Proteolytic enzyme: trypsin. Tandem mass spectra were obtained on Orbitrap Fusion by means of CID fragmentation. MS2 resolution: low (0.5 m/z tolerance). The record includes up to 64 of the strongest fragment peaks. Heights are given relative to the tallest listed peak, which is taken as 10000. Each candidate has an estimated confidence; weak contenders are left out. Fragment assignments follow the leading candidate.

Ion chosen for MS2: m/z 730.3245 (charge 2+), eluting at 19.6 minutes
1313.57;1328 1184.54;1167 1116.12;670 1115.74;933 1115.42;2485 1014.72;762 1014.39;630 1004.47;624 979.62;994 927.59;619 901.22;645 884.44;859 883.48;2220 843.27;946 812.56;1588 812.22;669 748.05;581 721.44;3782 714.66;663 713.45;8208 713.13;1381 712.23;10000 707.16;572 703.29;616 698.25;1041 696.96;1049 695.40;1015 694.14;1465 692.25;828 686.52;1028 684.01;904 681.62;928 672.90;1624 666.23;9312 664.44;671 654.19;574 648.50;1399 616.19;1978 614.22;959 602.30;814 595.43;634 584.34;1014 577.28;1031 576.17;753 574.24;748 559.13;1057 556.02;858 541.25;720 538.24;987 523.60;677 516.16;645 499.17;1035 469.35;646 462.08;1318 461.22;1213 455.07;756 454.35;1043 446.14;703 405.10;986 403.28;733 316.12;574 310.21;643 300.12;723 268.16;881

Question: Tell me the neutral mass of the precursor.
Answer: From (m/z − 1.00728) × 2 we get 1458.634 Da.

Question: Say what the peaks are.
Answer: 446.14 (b4), 461.22 (y4), 559.13 (b5-H2O or y5-NH3), 576.17 (y5), 577.28 (b5), 648.50 (b6 or b12-H2O++), 672.90 (y12++), 695.40 (y6-H2O), 721.44 (p-H2O++), 812.56 (y7), 883.48 (y8), 1014.39 (y9), 1115.42 (y10), 1184.54 (b11), 1313.57 (b12)

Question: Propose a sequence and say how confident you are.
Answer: DTQTMAVHDNAEK
P(correct): 0.99

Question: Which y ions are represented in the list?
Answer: y4, y5, y7, y8, y9, y10 and y12.

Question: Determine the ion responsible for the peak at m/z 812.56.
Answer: That peak, m/z 812.56, is y7: the last 7 residues (VHDNAEK), charge 1+.